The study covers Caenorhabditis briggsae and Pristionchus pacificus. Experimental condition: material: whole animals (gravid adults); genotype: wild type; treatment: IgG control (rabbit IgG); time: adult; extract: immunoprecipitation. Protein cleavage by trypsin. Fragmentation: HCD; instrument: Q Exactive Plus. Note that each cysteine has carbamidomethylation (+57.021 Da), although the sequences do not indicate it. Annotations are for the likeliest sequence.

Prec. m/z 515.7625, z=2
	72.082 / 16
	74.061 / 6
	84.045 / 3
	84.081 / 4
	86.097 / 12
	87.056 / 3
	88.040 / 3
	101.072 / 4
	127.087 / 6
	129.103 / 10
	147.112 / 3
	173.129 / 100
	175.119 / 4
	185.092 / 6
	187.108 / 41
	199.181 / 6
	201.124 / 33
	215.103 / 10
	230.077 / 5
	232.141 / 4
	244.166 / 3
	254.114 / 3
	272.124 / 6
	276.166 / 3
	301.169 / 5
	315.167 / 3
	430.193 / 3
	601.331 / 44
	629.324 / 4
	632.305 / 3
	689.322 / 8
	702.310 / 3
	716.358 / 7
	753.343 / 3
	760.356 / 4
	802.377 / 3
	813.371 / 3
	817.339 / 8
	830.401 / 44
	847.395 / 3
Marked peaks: 72.082: imm(V), 74.061: a1, 84.045: imm(E-H2O), 87.056: imm(N), 88.040: imm(D), 173.129: a2, 175.119: y1, 201.124: b2, 230.077: int. ND, 276.166: y2, 301.169: y5^2+, 315.167: b3, 430.193: b4, 601.331: y5, 716.358: y6, 813.371: y7-NH3, 830.401: y7
Candidate: TVNDPEVTR [99%]
Molecular formula: C42H71N13O17; Calculated monoisotopic mass: 1029.5091 Da; Precursor mass error: +1.3 ppm; Matched intensity: 64%; Cleavages seen: 5 of 8; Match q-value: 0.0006; Taxon: Pristionchus pacificus; Residues whose order the peaks leave open: T1-V2, P5-V7